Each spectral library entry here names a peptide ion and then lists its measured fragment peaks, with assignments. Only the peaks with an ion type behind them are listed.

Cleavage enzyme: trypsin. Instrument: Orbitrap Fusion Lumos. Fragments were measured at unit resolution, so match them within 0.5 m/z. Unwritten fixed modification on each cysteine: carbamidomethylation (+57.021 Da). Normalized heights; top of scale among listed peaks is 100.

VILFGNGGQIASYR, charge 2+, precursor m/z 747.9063
175.28 4 y1
185.22 17 a2
213.19 23 b2
326.30 14 b3
425.29 10 y3
473.35 4 b4
496.33 14 y4
502.38 4 a5
609.42 11 y5
627.48 6 b6-NH3
701.45 4 b7
737.37 6 y6
738.62 8 precursor-H2O++
794.43 14 y7
851.52 34 y8
868.52 6 b9-H2O
886.62 6 b9
965.57 26 y9
999.61 7 b10
1005.56 14 y10-NH3
1022.56 100 y10
1052.65 4 b11-H2O
1152.59 10 y11-NH3
1169.62 92 y11
1265.66 8 y12-NH3
1282.67 57 y12
Estimated probability: 99%

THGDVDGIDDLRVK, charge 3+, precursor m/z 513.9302
211.13 5 a2
239.17 21 b2
258.29 9 y4++
315.94 10 y5++
373.28 16 y6++
402.30 7 y3
411.22 6 b4
458.37 26 y8++
480.36 30 y13+++
508.27 17 precursor-H2O+++
510.30 11 b5
565.49 14 y10++
607.36 4 b6-H2O
625.36 11 b6
630.47 31 y5
651.52 69 y12++
682.30 86 b7
727.47 12 y6-H2O
745.42 100 y6
795.36 9 b8
858.60 9 y7
915.63 11 y8
1025.46 6 b10
1030.67 12 y9
Estimated probability: 99%

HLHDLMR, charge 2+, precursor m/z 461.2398
175.21 4 y1
223.16 24 a2
251.17 28 b2
336.27 9 y5++
370.21 7 b3-H2O
371.40 1 b3-H2O 13C
392.93 9 y6++
419.27 15 y3
452.49 7 precursor-H2O++
503.35 4 b4
534.29 18 y4
654.28 4 y5-NH3
671.34 100 y5
784.42 39 y6
Estimated probability: 99%

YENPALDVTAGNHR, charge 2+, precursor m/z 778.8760
175.17 5 y1
265.13 10 a2
293.13 16 b2
407.14 14 b3
483.35 9 y4
527.34 4 y10++
547.35 4 a5
554.33 13 y5
558.30 8 b5-NH3
575.96 57 y11++
633.04 18 y12++
655.39 42 y6
670.44 4 b6-H2O
688.32 7 b6
737.46 7 y7-NH3
754.45 38 y7
785.34 4 b7-H2O
803.34 4 b7
869.44 83 y8
874.43 5 a8
885.52 4 b8-NH3
982.56 50 y9
986.54 5 b9-NH3
1053.59 27 y10
1133.68 8 y11-NH3
1150.63 100 y11
1247.74 4 y12-NH3
1264.69 18 y12
Estimated probability: 99%